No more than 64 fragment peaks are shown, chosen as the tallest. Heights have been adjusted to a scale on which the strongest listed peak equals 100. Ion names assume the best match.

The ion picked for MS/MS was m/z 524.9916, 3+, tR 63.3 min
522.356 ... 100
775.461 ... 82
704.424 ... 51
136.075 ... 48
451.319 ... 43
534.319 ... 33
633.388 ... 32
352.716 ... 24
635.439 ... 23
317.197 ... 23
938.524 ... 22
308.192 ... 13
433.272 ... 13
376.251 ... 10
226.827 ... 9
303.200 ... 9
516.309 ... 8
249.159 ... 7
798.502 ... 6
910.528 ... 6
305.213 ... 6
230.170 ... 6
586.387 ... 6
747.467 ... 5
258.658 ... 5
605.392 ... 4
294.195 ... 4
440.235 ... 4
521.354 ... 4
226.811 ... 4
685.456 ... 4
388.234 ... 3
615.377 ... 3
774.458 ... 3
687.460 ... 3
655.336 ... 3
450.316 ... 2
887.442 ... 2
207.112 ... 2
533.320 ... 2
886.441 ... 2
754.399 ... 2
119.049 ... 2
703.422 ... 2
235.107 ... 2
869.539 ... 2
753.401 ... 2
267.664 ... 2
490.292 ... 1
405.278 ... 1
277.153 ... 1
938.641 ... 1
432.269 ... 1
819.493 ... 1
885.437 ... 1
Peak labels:
| m/z | ion |
|---|---|
| 136.075 | Imm-Y |
| 207.112 | int AY-CO |
| 235.107 | int AY |
| 249.159 | int YI-CO |
| 277.153 | int YI |
| 305.213 | tag ion |
| 405.278 | a(1) |
| 433.272 | b(1) |
| 451.319 | y(1) |
| 516.309 | b(2)-H2O |
| 522.356 | y(2) |
| 534.319 | b(2) |
| 605.392 | a(3) |
| 615.377 | b(3)-H2O |
| 633.388 | b(3) |
| 635.439 | y(3) |
| 704.424 | b(4) |
| 747.467 | a(5) |
| 775.461 | b(5) |
| 798.502 | y(4) |
| 869.539 | y(5) |
| 910.528 | a(6) |
| 938.524 | b(6) |
Match: [+304.2071]-QTVAAYIAK[+304.2071]
ID confidence: very high
Close rivals: none in contention
Molecular formula: C60[13C]14H123N13[15N]4O19
Error: -0.2 ppm
Explained intensity: 76%
Measured neutral mass: 1571.953 Da
Probable second peptide in the scan: [+304.2071]-APLVMVVDHQR, charge 3, m/z 523.63; its peaks: y(3) 440.235, b(3) 586.387, b(4) 685.456, y(6) 753.401

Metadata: The digest was prepared with trypsin. Data were collected on Orbitrap Fusion Lumos.